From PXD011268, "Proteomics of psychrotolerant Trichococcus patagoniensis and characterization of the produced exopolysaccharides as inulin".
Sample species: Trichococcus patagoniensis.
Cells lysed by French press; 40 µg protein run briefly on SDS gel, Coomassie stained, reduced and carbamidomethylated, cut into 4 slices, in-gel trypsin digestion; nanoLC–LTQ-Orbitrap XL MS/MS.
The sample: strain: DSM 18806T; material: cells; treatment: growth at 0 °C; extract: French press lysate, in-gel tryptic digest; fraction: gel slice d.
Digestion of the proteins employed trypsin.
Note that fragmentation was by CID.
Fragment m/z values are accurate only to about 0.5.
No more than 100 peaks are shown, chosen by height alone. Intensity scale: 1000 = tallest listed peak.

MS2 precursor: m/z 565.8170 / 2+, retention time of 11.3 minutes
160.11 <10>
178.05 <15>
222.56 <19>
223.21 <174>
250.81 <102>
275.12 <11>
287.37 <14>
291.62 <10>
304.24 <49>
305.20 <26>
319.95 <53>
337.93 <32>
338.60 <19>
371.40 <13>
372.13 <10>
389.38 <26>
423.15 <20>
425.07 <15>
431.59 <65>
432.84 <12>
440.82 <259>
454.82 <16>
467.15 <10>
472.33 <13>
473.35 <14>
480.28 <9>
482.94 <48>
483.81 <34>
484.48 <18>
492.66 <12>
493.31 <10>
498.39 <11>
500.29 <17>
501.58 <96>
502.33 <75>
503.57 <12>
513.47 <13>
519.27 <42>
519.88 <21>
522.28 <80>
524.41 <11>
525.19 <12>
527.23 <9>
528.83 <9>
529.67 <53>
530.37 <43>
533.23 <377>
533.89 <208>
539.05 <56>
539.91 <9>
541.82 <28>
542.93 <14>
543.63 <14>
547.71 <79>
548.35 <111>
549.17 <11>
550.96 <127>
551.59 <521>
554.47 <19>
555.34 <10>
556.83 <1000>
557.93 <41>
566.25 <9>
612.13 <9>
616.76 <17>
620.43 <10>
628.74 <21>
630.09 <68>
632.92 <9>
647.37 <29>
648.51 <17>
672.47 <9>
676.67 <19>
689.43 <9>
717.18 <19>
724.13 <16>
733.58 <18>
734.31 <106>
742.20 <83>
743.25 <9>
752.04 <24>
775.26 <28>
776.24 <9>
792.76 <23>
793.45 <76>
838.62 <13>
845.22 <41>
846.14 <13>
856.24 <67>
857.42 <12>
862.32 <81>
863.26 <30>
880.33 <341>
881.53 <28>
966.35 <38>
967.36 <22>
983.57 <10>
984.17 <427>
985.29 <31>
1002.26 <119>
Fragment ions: precursor-H2O++ at 556.83, b8 at 984.17, y7 at 880.33, y7++ at 440.82, b2 at 250.81, b6 at 742.20, y7-H2O at 862.32, y8++ at 522.28, y6 at 793.45, b7 at 856.24, b3-H2O at 319.95, b4-H2O at 482.94, b8-H2O at 966.35, b3 at 337.93, b8 iso1 at 985.29, y7 iso1 at 881.53, b7 iso1 at 857.42, b6 iso1 at 743.25
Peptide call: SYSYKLNKK
Reliability: very high
Other possibilities: n/a
Mods: none | Formula: C52H83N13O15 | Calculated mass: 1129.6132 Da | Explained intensity: 45% | Backbone bonds with an ion: 6 of 8 | Protein: Large ribosomal subunit protein uL4 (rplD, A0A2T5IP90) | Organism: Trichococcus patagoniensis | Order not shown by the fragments: Y4-L6